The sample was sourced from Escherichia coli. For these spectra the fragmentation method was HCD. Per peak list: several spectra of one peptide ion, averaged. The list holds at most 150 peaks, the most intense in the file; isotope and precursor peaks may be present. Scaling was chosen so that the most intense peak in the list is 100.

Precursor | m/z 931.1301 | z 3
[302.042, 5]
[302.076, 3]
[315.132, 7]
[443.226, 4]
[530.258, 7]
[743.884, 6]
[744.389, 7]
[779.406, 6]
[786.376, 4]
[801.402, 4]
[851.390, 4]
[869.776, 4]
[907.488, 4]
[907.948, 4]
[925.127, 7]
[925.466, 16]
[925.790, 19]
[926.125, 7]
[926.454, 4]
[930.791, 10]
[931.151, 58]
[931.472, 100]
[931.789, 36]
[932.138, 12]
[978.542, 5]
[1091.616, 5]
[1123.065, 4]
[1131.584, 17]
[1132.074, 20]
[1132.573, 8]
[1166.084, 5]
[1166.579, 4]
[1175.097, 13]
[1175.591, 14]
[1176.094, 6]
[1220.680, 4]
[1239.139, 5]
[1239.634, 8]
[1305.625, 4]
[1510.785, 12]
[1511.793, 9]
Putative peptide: NAEKSPVNHNVDHEEIAKFEAVASR, 0.90
Mods: none | Cleavages seen: 11 of 24 | Source protein: Ubiquinone biosynthesis O-methyltransferase (ubiG, P17993) | Organism: Escherichia coli | Residues whose order the peaks leave open: N1-E3, P6-H9, N10-V11, H13-E14, F19-R25
Fragment matches: 1132.074 is y(20)++ isotope; 925.790 is parent-NH3+++ isotope; 1131.584 is y(20)++; 925.466 is parent-NH3+++; 1175.591 is y(21)++ isotope; 1175.097 is y(21)++; 1239.634 is y(22)++ isotope; 1132.573 is y(20)++ 2nd isotope; 925.127 is parent-H2O+++; 530.258 is b(5); 744.389 is y(13)++ isotope; 315.132 is b(3); 926.125 is parent-NH3+++ 2nd isotope; 1176.094 is y(21)++ 2nd isotope; 743.884 is y(13)++; 779.406 is y(7); 1239.139 is y(22)++; 978.542 is y(9); 1166.084 is y(21)-H2O++; 1091.616 is y(10); 1166.579 is y(21)-H2O++ isotope; 1220.680 is y(11); 907.948 is y(16)++; 801.402 is y(14)++; 443.226 is b(4); 1305.625 is b(12); 907.488 is y(8); 786.376 is b(14)++; 1123.065 is y(20)-NH3++; 926.454 is parent-NH3+++ 3rd isotope